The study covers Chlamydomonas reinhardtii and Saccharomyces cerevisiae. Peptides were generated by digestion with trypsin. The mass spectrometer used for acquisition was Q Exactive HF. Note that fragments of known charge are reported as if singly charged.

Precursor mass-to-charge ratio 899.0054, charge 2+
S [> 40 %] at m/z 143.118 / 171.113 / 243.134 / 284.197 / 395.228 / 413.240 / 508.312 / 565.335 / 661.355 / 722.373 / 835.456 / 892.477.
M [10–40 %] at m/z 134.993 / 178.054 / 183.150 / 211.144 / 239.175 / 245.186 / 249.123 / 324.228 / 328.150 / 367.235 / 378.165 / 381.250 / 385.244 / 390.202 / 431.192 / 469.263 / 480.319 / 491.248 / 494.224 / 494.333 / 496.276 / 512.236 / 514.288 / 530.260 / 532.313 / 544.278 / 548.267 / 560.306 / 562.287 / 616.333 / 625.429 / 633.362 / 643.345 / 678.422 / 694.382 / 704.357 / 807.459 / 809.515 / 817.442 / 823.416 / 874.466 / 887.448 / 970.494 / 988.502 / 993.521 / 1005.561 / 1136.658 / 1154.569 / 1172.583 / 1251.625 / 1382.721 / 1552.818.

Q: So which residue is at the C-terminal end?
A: Residue: leucine or isoleucine (L/I).

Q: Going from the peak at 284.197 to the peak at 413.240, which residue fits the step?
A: The observed gap, 129.043, agrees with the residue mass of glutamate (E), 129.043.

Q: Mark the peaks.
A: 245.186: y2, 625.429: y6, 809.515: y8, 1136.658: y11, 171.113: b2, 284.197: b3, 413.240: b4, 560.306: b5, 661.355: b6, 887.448: b8, 988.502: b9, 1172.583: b11, 1382.721: b13, 1552.818: b15, 395.228: b4-H2O, 643.345: b6-H2O, 970.494: b9-H2O, 1154.569: b11-H2O, 1251.625: b12-H2O, 143.118: a2, 385.244: a4, 532.313: a5, 633.362: a6, 183.150: internal PL-CO, 211.144: internal PL, 243.134: internal LE, 249.123: internal FT, 324.228: internal PLI, 328.150: internal TPE, 378.165: internal EFT, 381.250: internal PLIG, 390.202: internal LEF, 491.248: internal LEFT, 494.333: internal PLIGI, 508.312: internal PSPLI, 512.236: internal PETPS, 565.335: internal PSPLIG

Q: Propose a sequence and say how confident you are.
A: AVLEFTPETPSPLIGIL (confidence 0.99)